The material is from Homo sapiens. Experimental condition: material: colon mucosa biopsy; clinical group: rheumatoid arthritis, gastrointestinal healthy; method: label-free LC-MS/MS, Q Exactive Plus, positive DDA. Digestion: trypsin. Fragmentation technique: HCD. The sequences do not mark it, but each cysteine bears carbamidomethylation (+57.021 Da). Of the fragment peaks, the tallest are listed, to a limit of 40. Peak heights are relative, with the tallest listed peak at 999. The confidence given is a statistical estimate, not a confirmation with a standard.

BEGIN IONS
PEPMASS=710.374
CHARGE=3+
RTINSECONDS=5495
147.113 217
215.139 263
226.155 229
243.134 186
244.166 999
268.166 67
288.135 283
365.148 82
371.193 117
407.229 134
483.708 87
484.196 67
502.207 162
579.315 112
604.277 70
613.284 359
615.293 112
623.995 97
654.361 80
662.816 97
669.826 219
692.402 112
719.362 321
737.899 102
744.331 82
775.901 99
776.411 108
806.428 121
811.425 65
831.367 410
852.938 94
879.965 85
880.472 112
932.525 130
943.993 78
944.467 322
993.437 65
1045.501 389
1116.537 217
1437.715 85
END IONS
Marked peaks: y1 (147.113); a2 (215.139); y2-H2O (226.155); b2 (243.134); y2 (244.166); b3 (371.193); y3 (407.229); y5 (579.315); b10-H2O^2 (604.277); b10^2 (613.284); b11^2 (669.826); y6 (692.402); b12^2 (719.362); y13^2 (737.899); b13^2 (775.901); y14^2 (806.428); b14^2 (811.425); b15-H2O^2 (852.938); y15^2 (879.965); y15^2+i (880.472); y16^2 (943.993); b12 (1437.715)
Possible sequences:
1) IEQFHSRPDDIVIATYPK, probability 99%
PTMs: none; Monoisotopic mass: 2128.0953 Da; Intensity explained: 59%; Cleavages seen: 12 of 17; Observed mass: 2128.100 Da; Residues whose order the peaks leave open: I1-E2, S6-D10